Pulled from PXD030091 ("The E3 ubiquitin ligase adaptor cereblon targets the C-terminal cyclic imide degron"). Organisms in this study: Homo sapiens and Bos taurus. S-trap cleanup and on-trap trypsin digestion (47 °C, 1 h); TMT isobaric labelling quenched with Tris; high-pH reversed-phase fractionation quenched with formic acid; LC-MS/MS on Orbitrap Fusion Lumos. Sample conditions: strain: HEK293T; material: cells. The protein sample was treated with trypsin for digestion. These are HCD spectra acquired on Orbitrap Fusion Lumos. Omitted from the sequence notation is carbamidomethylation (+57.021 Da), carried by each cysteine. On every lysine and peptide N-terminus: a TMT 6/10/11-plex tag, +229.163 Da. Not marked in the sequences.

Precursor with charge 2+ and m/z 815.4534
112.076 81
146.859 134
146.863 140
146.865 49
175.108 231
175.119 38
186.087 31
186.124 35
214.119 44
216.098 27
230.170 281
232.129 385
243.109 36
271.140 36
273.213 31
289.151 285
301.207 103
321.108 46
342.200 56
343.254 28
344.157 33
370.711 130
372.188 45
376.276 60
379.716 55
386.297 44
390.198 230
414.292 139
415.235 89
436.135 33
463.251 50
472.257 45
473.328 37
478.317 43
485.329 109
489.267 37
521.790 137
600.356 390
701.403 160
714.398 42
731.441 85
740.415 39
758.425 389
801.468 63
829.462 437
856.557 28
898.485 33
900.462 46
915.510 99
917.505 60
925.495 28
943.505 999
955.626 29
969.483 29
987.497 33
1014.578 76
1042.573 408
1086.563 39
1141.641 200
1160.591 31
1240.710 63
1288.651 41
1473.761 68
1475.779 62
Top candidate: AIADTGANVVVTGGR [probable, 90%]
Molecular formula: C66[13C]4H121N20[15N]O23; Intensity explained: 58%; Bond coverage: 12 of 14; Source protein: T-complex protein 1 subunit theta (CCT8, Q3ZCI9); Precursor neutral mass: 1628.892 Da
Ions assigned: 943.51 b8; 829.46 b7; 1042.57 b9; 600.36 b4; 758.43 b6; 230.17 whole tag; 1141.64 b10; 701.40 b5; 414.29 b2; 485.33 b3; 301.21 b1; 915.51 a8; 1014.58 a9; 1240.71 b11; 801.47 a7; 214.12 int. NV; 386.30 a2; 740.42 b6-H2O; 175.12 y1; 243.11 int. GAN; 186.12 int. NV-CO; 344.16 int. TGAN; 186.09 int. AN; 273.21 a1; 925.50 b8-H2O; 216.10 int. TGG